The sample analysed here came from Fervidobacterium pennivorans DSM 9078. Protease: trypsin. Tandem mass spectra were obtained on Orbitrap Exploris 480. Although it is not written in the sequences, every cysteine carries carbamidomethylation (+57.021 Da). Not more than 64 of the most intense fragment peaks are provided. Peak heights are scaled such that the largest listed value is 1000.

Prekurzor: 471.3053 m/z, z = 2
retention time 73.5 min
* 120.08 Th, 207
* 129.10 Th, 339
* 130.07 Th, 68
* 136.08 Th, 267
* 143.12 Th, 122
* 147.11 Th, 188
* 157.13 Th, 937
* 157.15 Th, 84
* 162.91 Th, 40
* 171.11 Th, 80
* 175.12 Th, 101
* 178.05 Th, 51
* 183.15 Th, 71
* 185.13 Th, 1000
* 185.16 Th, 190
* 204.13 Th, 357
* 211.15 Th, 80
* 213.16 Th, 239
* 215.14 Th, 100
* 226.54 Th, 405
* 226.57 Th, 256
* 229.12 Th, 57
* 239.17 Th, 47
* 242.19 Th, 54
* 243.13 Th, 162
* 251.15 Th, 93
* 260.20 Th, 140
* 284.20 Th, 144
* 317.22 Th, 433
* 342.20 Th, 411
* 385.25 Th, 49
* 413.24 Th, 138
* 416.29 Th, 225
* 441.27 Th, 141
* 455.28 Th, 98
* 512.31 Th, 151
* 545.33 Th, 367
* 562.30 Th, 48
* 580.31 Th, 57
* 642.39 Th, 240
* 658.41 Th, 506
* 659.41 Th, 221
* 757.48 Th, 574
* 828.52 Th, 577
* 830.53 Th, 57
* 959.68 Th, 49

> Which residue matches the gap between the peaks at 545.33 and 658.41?
Observed 113.08, residue mass 113.08, matched to leucine or isoleucine (L/I).

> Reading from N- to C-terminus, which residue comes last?
Lysine, K.

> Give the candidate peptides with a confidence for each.
IAVLEVLGK
Assignment confidence: confident, 99%
Lower-ranked matches: none found

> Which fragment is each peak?
y1 = 147.11 | y2 = 204.13 | y3 = 317.22 | y4 = 416.29 | y5 = 545.33 | y6 = 658.41 | y7 = 757.48 | y8 = 828.52 | b2 = 185.13 | b3 = 284.20 | y1-H2O = 129.10 | a2 = 157.13 | int AV-CO = 143.12 | int AV = 171.11 | int VL-CO = 185.16 | int VL = 213.16 | int LE-CO = 215.14 | int EV = 229.12 | int LE = 243.13 | int VLE = 342.20 | int AVLE = 413.24 | int VLEV = 441.27 | int LEVL = 455.28

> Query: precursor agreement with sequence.
The calculated m/z equals 471.3051; accordingly, the error equals +0.3 ppm.